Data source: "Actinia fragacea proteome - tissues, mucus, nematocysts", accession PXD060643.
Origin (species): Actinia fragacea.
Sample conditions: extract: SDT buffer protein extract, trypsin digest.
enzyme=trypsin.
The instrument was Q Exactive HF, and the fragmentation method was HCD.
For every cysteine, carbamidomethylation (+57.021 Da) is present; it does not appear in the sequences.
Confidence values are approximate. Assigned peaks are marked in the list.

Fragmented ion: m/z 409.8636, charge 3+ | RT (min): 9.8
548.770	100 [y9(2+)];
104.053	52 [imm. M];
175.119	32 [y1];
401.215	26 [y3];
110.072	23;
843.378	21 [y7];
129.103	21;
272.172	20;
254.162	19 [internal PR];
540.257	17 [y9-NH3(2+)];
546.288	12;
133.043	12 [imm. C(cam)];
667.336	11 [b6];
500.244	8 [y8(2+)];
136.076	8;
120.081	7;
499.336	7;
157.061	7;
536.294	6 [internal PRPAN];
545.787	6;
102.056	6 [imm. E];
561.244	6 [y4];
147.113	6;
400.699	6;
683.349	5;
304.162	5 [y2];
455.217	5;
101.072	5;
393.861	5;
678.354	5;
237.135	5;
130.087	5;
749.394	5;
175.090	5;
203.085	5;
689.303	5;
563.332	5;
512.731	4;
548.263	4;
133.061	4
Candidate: MPRPANCPER - 99%
Modified residues: only the fixed ones
Monoisotopic mass: 1226.5648 Da
Precursor error: +3.4 ppm
Intensity explained: 62%
Backbone bonds with an ion: 7 of 9
Precursor neutral mass: 1226.569 Da
Order not shown by the fragments: P4-N6